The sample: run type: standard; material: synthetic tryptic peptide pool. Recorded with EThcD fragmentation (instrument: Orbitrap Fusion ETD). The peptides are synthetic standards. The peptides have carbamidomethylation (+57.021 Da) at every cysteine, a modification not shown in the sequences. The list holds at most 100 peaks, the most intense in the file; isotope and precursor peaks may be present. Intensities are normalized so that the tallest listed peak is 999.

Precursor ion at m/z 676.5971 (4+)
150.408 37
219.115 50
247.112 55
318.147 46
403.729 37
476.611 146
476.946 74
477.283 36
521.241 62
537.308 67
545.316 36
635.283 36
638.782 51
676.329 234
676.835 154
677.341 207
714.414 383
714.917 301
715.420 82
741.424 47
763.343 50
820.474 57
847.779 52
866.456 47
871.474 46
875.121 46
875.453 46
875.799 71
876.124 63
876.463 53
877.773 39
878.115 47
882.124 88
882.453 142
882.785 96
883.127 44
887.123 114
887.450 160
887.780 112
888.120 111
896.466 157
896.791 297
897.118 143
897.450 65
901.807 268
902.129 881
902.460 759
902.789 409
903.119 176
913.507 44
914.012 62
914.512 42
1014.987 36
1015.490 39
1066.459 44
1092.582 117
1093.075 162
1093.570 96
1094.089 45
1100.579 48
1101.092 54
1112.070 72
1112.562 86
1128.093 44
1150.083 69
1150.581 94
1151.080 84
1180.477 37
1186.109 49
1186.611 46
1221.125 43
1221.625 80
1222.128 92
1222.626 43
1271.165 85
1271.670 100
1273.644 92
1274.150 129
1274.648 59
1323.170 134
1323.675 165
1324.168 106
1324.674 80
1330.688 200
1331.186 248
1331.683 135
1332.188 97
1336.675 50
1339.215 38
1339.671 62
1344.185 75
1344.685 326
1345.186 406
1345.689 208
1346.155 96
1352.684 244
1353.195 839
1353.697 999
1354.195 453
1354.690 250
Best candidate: M(ox)VAADNQDTSNLPQLAVPAPRVSHR
Certainty: secure, 99%
Modifications: oxidation on M1 | Molecular formula: C113H187N37O38S | Calculated mass: 2702.3558 Da | Mass error: +1.3 ppm | Explained intensity: 21% | Order not fixed by the main ion series: M1-V2, T9-S10, P13-L15, A16-P18, A19-R21, V22-H24
Fragment annotation:
- y(13)^2+, 714.414
- y(13)^2+ 13C, 714.917
- z(20)^2+ 13C, 1093.075
- y(13)^3+, 476.611
- c(24)^2+ 13C, 1274.150
- z(20)^2+, 1092.582
- z(20)^2+ 13C2, 1093.570
- z(21)^2+ 13C, 1150.581
- c(24)^2+, 1273.644
- z(23)^2+ 13C2, 1222.128
- z(21)^2+ 13C2, 1151.080
- y(13)^2+ 13C2, 715.420
- z(23)^2+ 13C, 1221.625
- y(13)^3+ 13C, 476.946
- c(21)^2+, 1112.070
- z(21)^2+, 1150.083
- z(10)^2+, 537.308
- z(17)^2+, 914.012
- c(5), 521.241
- c(24)^2+ 13C2, 1274.648
- b(2), 247.112
- c(7), 763.343
- a(2), 219.115
- y(20)^2+, 1100.579
- b(3), 318.147
- c(10), 1066.459
- y(17)-NH3^2+, 913.507
- z(23)^2+, 1221.125
- z(23)^2+ 13C3, 1222.626
- z(17)^2+ 13C, 914.512
- c(11), 1180.477
- z(7)^2+, 403.729
- c(6), 635.283
- y(10)^2+, 545.316
- y(13)^3+ 13C2, 477.283